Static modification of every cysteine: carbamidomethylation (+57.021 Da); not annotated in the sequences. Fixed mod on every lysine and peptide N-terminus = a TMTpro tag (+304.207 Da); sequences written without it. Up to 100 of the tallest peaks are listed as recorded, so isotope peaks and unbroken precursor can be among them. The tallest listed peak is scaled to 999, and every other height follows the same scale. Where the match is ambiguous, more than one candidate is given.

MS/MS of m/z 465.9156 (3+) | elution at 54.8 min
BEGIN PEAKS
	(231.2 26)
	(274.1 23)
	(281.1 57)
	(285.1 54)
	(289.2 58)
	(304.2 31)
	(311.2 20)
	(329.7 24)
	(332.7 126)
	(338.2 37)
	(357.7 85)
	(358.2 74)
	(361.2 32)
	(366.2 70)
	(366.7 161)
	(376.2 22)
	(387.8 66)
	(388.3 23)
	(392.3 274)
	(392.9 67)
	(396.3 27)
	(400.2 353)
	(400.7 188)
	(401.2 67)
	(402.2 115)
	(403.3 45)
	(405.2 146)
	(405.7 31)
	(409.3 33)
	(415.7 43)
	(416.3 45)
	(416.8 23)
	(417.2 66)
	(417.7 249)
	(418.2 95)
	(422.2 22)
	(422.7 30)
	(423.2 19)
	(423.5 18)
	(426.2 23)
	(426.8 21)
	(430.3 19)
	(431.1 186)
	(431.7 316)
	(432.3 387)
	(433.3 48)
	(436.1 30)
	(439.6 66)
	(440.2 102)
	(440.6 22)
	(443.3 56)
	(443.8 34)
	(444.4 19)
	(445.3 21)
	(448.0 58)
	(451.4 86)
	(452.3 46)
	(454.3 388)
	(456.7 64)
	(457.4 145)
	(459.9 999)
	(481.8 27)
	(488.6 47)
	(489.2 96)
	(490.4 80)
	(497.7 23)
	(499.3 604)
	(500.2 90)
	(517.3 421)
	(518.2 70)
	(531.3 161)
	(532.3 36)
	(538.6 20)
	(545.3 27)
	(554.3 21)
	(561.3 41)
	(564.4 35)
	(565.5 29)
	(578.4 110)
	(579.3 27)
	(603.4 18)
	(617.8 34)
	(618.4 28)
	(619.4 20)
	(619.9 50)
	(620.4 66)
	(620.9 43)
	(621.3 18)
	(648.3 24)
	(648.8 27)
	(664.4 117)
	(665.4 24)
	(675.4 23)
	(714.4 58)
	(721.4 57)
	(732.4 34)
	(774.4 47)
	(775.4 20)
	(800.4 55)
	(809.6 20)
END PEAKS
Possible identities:
- ANANGFDLNR [0.99]
Chemical formula: C53[13C]7H95N17[15N]2O19; Calculated mass: 1394.7227 Da; Mass error: +1.6 ppm; Residues the ladder does not order: N2-A3, N9-R10
Assigned peaks: y2 289.2 | y3 402.2 | y4 517.3 | y5 664.4 | y5²⁺ 332.7 | y6 721.4 | y7²⁺ 418.2 | b1 376.2 | b3 561.3 | b4 675.4 | b5 732.4 | b5²⁺ 366.7 | b6²⁺ 440.2 | y4-H2O 499.3 | b5-H2O²⁺ 357.7 | b6-H2O²⁺ 431.1 | precursor-H2O³⁺ 459.9 | y4-H2O iso1 500.2 | y4 iso1 518.2 | y5 iso1 665.4

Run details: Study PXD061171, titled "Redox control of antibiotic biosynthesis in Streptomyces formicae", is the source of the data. The sample originates from Streptomyces formicae. Sample details: material: whole-cell biomass; medium: SFM agar; time: 5 days growth. Proteins were subjected to digestion with trypsin. The instrument in this experiment was Orbitrap Eclipse; ions were fragmented by CID. The fragment scans are low resolution (about ±0.5 m/z).